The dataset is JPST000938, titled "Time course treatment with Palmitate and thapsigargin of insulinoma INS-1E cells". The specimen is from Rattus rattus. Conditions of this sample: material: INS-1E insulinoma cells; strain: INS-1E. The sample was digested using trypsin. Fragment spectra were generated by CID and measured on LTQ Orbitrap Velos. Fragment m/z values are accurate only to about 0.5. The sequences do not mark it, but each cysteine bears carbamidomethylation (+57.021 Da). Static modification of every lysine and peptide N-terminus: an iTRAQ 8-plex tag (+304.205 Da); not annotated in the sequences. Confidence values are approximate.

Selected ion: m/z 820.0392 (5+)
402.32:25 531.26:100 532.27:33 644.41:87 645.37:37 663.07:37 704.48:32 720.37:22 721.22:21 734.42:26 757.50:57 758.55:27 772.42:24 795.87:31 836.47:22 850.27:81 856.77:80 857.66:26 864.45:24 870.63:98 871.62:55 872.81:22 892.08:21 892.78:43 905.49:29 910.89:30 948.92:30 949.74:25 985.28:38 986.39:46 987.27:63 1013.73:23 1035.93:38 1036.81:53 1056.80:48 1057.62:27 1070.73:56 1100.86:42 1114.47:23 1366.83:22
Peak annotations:
402.32,y3
531.26,y4
532.27,y4 13C
644.41,y5
645.37,y5 13C
663.07,b6^2+
720.37,b7^2+
757.50,y6
758.55,y6 13C
850.27,b9^2+
856.77,y16^2+
870.63,y7
871.62,y7 13C
892.08,y17^2+
948.92,y18^2+
1013.73,y19^2+
1070.73,y9
1100.86,b14^2+
1366.83,y13
Top hit: DVLFLKDCVGSEVENACANPAAGTVILLENLR (prob. 0.99)
Modified residues: only the fixed ones | Theoretical neutral mass: 4095.1594 Da | Mass error: +0.1 ppm | Explained intensity: 57% | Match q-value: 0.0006 | Source protein: Phosphoglycerate kinase 1 (Pgk1, P16617) | Neutral mass: 4095.160 Da | Stretches of unproven order: D1-K6, C8-V9, G10-V13, C17-N19, P20-G23, T24-V25, N30-R32